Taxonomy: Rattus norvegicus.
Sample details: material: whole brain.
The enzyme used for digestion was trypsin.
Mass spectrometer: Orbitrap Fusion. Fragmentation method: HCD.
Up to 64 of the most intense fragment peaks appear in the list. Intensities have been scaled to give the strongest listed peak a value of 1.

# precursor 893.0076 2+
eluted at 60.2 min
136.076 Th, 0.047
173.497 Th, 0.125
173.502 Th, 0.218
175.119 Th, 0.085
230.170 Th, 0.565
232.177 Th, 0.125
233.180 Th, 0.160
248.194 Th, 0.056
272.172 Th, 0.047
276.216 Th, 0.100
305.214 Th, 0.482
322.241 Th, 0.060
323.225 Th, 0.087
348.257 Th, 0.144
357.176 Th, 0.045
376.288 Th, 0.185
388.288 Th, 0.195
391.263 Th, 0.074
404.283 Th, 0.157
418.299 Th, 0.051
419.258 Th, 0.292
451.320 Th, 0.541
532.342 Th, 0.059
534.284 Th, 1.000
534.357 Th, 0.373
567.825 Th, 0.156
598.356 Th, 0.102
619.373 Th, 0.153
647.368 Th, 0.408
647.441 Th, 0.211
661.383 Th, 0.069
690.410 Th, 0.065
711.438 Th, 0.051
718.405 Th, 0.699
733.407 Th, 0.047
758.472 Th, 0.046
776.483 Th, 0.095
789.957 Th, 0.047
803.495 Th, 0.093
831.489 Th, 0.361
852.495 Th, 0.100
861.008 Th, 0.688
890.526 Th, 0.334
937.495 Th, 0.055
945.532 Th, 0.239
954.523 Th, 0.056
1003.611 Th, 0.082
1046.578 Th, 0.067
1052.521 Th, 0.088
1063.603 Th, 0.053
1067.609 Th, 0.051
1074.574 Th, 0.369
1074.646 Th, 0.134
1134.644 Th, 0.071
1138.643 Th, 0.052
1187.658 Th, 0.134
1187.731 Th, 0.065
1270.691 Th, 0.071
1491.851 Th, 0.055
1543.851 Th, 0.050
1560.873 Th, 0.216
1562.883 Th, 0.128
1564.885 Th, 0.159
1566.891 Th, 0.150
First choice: [+304.2071]-NDIAINELM[+15.9949]K[+304.2071] [99%]
Theoretical neutral mass: 1783.9999 Da; Bonds covered: 9 of 9; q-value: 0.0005; Species: Rattus norvegicus; Measured neutral mass: 1784.001 Da; Order not shown by the fragments: none
Assigned peaks: {"cleaved tag": 305.21, "int INE": 357.18, "a1": 391.26, "b1": 419.26, "y1": 451.32, "b2": 534.28, "y2-CH4SO": 534.36, "y2": 598.36, "a3": 619.37, "b3": 647.37, "y3-CH4SO": 647.44, "a4": 690.41, "y3": 711.44, "b4": 718.41, "y4-CH4SO": 776.48, "a5": 803.50, "b5": 831.49, "p-CH4SO++": 861.01, "y5-CH4SO": 890.53, "y5-NH3": 937.50, "b6": 945.53, "y5": 954.52, "y6-CH4SO": 1003.61, "a7": 1046.58, "y6": 1067.61, "b7": 1074.57, "y7-CH4SO": 1074.65, "y7": 1138.64, "b8": 1187.66, "y8-CH4SO": 1187.73, "b9-CH4SO": 1270.69}